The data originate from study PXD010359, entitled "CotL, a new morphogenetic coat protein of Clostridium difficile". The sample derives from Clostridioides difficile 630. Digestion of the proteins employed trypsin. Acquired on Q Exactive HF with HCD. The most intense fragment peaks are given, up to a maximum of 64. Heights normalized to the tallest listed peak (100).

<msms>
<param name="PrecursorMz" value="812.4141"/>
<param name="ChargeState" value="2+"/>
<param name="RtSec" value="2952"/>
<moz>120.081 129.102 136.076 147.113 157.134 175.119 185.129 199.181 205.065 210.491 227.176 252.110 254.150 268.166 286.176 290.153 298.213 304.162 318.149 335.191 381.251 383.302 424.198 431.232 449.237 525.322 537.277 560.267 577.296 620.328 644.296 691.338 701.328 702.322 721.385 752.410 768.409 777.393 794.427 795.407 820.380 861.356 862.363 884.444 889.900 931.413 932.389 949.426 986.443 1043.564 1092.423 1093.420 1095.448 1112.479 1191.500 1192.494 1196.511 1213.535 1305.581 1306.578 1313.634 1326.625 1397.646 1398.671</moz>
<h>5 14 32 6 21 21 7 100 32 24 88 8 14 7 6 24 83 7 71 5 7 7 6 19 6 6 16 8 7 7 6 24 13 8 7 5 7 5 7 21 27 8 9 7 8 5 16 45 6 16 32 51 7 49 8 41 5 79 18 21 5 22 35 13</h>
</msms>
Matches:
1) IIAITYEENQNSTK - 99%
Modifications: none
Formula: C70H114N18O26
Explained intensity: 56%
Backbone bonds with an ion: 11 of 13
Taxon: Clostridioides difficile
Peak annotations: y_1-H2O at 129.102, immonium Y at 136.076, y_1 at 147.113, int(IA-CO) at 157.134, int(IA) at 185.129, a_2 at 199.181, b_2 at 227.176, int(AIT-H2O) at 268.166, int(AIT) at 286.176, b_3 at 298.213, y_3 at 335.191, y_4-H2O at 431.232, y_4 at 449.237, y_5-NH3 at 560.267, y_5 at 577.296, y_6 at 691.338, y_7 at 820.380, y_8-H2O at 931.413, y_8-NH3 at 932.389, y_8 at 949.426, y_9-NH3 at 1095.448, y_9 at 1112.479, y_10-NH3 at 1196.511, y_10 at 1213.535, y_11 at 1326.625, y_12 at 1397.646
Looks chimeric with: M(+15.99)GLLVC(+57.02)AC(+57.02)GPNEER, 2+, precursor 811.36. Ions: y_1 at 175.119, b_2 at 205.065, y_2 at 304.162, b_3 at 318.149, y_5 at 644.296, y_7 at 861.356, y_9 at 1092.423